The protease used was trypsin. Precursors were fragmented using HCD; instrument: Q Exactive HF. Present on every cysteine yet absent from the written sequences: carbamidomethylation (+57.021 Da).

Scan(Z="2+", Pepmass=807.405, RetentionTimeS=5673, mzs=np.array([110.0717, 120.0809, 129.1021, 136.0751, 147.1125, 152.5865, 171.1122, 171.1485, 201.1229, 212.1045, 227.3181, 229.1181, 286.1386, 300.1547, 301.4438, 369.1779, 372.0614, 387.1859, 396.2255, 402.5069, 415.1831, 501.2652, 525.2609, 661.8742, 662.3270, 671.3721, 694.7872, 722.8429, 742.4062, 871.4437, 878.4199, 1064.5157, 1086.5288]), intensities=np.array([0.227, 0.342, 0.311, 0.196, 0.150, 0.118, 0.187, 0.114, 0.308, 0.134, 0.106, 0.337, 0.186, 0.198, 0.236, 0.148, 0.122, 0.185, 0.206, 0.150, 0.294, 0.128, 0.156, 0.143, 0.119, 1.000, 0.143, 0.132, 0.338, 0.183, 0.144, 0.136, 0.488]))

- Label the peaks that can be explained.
  671.3721 = y6; 1086.5288 = y10; 742.4062 = y7; 229.1181 = b2; 129.1021 = y1-H2O; 201.1229 = a2; 415.1831 = b4; 396.2255 = internal PGLQ; 300.1547 = internal LGE; 171.1122 = internal LG; 286.1386 = b3; 387.1859 = y3-NH3; 871.4437 = y8; 525.2609 = internal PGLQE; 147.1125 = y1

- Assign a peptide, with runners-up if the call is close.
  DLGELSQEAPGLQEK
ID confidence: 0.99

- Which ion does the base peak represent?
  m/z 671.3721, ion y6, the last 6 residues (PGLQEK), charge 1+.

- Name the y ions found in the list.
  y1, y6, y7, y8 and y10.